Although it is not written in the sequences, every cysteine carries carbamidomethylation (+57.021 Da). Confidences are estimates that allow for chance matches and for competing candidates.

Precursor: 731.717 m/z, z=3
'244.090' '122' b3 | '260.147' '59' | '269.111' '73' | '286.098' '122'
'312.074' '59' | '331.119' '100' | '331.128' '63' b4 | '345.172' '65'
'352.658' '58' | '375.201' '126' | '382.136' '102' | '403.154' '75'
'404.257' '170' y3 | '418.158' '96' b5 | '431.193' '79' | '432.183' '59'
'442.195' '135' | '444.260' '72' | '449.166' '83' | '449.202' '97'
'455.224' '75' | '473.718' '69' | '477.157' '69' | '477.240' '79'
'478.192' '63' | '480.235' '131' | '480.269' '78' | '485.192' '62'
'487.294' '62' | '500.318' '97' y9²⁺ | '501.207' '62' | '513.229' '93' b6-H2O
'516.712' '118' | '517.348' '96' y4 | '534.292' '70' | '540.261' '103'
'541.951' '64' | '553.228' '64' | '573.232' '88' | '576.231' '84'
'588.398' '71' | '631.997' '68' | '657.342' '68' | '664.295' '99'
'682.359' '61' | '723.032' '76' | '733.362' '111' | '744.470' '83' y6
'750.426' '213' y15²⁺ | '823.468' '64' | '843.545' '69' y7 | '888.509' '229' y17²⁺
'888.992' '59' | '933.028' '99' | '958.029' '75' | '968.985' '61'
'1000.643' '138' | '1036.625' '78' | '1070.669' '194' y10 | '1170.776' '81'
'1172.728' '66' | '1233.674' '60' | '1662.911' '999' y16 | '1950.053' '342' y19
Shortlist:
1) DGASSIYGSDAVAGVVNIITKR (prob. 0.99)
Modified residues: none | Elemental formula: C94H157N27O33 | Calculated mass: 2192.1437 Da | Explained intensity: 41% | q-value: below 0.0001 | Protein match: TonB-dependent outer membrane receptor (CCNA_01155, A0A0H3C8S1) | Residues: 161-182 | Protein's organism: Caulobacter vibrioides | Measured neutral mass: 2192.129 Da

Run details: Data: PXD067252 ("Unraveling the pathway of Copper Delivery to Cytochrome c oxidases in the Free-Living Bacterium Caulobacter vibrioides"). This sample is of Caulobacter vibrioides NA1000 origin. Enzyme: trypsin. The mass spectrometer used for acquisition was timsTOF Pro.